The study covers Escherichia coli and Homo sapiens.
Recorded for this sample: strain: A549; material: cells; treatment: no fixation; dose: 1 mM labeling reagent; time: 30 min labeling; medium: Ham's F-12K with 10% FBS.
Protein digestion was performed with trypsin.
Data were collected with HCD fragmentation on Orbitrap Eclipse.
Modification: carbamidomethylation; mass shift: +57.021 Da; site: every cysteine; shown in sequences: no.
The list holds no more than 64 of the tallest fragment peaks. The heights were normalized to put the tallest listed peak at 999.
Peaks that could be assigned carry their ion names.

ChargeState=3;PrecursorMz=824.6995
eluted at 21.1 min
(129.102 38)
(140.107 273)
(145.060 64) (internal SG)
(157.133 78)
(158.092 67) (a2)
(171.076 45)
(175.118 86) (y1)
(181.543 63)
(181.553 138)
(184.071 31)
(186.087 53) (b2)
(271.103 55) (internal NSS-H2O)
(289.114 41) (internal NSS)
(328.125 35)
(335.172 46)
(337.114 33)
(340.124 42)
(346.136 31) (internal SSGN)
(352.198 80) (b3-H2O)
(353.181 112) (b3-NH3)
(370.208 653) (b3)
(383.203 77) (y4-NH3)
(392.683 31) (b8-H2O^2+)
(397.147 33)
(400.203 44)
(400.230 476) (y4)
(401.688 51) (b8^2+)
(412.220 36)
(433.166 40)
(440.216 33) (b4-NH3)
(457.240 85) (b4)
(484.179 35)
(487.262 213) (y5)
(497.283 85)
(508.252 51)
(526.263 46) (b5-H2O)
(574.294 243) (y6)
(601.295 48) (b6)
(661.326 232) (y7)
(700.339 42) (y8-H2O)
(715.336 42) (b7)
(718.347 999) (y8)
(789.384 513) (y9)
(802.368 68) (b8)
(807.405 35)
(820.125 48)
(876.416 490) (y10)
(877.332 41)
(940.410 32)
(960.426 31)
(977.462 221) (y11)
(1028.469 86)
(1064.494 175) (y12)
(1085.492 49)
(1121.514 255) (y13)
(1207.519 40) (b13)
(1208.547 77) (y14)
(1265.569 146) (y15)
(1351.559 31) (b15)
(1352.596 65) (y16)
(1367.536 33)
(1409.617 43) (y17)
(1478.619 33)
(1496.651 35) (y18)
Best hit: NAK[+56.0262]SSGNSSSSGSGSGSTSAGSSSPGAR
Estimated confidence: fairly high, 90%
Competing matches: -
Modified residues: propionylation on K3; Elemental formula: C92H154N34O46; Calculated monoisotopic mass: 2471.0756 Da; Error: +0.4 ppm; Matched intensity: 80%; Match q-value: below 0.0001; Protein's organism: Homo sapiens; Observed mass: 2471.077 Da; Residues whose order the peaks leave open: N1-A2, S5-G6, P25-A27